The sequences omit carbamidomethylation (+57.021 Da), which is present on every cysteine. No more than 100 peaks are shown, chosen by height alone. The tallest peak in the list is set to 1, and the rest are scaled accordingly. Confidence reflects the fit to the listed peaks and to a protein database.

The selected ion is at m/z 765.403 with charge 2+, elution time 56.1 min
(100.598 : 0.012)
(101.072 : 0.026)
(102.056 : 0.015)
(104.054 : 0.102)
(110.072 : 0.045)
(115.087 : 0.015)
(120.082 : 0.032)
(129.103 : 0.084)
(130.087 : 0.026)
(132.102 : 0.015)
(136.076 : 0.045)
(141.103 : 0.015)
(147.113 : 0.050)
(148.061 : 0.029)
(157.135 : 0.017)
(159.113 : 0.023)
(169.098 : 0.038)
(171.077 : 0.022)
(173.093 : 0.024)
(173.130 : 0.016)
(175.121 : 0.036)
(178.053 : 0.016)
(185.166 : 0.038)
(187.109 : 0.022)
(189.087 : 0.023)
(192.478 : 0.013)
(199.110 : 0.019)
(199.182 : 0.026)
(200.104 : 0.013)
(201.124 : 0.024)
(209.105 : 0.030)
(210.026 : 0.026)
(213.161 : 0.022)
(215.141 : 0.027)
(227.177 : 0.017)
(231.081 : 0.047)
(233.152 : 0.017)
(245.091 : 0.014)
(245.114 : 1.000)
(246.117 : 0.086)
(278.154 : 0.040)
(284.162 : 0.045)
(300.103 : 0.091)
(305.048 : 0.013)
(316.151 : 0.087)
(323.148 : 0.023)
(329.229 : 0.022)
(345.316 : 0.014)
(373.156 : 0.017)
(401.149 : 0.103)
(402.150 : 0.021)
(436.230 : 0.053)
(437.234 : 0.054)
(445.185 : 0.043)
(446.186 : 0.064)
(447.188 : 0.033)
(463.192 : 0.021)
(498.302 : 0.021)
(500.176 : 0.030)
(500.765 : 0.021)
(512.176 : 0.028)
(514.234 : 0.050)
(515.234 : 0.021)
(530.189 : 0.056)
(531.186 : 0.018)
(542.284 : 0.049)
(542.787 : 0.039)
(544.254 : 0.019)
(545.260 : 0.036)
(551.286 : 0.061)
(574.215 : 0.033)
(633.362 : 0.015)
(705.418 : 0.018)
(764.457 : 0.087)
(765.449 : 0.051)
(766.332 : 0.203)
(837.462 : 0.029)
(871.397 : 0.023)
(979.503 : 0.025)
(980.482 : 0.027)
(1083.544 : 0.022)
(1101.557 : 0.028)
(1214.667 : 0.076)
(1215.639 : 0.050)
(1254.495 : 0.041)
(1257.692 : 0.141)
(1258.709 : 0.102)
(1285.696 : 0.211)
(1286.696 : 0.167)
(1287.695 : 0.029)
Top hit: LVERPQNYTLAPE
P(correct): 99%
Mods: none; Explained intensity: 48%; Cleavages seen: 8 of 12; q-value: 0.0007; Protein's organism: Marchantia polymorpha; Neutral mass: 1528.791 Da
Matched peaks: y1 +E (148.061); y2 +P (245.114); y3 +A (316.151); b2 +LV (213.161); b4 +ER (498.302); b7 +PQN (837.462); b8²⁺ +Y (500.765); b9²⁺ +T (551.286); b10 +L (1214.667); b11 +A (1285.696); b9-H2O²⁺ (542.284); a2 (185.166); a11 (1257.692); int. AP-CO (141.103); int. AP (169.098); int. TL (215.141); imm Q (101.072); imm E (102.056); imm Y (136.076); y2+i (246.117); b9-H2O²⁺+i (542.787); b11+i (1286.696); b11+2i (1287.695)

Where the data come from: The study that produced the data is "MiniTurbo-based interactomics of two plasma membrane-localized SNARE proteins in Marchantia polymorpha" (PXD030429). Sample organism: Marchantia polymorpha. The digest was prepared with trypsin. Mass spectrometer: Q Exactive. Fragmentation method: HCD.